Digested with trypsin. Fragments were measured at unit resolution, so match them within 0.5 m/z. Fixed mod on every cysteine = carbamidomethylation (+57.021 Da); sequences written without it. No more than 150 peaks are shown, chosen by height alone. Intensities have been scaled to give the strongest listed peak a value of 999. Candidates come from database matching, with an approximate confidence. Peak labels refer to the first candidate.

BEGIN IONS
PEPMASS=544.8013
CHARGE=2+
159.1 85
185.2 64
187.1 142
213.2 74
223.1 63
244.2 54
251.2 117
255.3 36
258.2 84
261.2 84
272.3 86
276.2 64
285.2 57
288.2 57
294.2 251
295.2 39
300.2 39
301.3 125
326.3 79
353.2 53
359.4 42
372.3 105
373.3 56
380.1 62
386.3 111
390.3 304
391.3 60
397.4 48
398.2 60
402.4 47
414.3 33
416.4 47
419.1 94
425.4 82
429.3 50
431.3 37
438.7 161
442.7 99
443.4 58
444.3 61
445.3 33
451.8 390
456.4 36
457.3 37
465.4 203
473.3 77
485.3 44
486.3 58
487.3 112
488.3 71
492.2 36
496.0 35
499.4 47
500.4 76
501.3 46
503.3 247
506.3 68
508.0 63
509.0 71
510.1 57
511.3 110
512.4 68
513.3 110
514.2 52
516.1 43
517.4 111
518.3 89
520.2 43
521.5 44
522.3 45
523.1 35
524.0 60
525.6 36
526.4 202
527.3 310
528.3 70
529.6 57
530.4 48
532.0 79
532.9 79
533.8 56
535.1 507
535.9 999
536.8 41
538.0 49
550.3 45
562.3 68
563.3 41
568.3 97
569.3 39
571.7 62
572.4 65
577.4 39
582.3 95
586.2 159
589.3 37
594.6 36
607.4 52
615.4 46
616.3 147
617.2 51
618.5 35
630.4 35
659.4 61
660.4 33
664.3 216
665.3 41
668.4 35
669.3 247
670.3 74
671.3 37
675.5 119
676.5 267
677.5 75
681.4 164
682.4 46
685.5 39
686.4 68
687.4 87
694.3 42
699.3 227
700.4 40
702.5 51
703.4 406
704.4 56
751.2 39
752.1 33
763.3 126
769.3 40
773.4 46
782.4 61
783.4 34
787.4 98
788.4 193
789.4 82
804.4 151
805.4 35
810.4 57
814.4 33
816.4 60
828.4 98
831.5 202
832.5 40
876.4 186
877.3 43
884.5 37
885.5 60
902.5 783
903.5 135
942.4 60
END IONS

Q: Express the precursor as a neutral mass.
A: It comes to 1087.588 Da, via (m/z − 1.00728) × 2.

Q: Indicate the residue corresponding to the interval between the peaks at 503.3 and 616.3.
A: Spacing 113.0 -> leucine or isoleucine (L/I), residue mass 113.1.

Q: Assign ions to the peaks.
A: p-H2O++ (535.9); y8 (902.5); y6 (703.4); y8++ (451.8); y3 (390.3); y4 (503.3); b7 (699.3); y7 (831.5); b7-H2O (681.4); b6 (586.2); y5 (616.3); b2 (187.1); y8 13C (903.5); b4 (386.3); b8 (828.4); b6-H2O (568.3); a2 (159.1); y2 (261.2); b3 (258.2); b5 (473.3); y6-NH3 (686.4); y3 13C (391.3); b9 (942.4); y8-NH3 (885.5); b8-H2O (810.4); y6 13C (704.4); y5 13C (617.2); b7 13C (700.4); y7 13C (832.5); y8-H2O (884.5); y7-NH3 (814.4)

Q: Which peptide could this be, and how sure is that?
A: SVAQSLIENK (99%)

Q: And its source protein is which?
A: ADP-ribosylhydrolase ARH3 (A0A8W8ISW5), residues 79 to 88; the same sequence is also encoded elsewhere (other genes: 2).

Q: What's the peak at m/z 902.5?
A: The peak at m/z 902.5 is the ion y8, which here means the last 8 residues (AQSLIENK), charge 1+.

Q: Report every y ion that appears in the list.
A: y2, y3, y4, y5, y6, y7 and y8.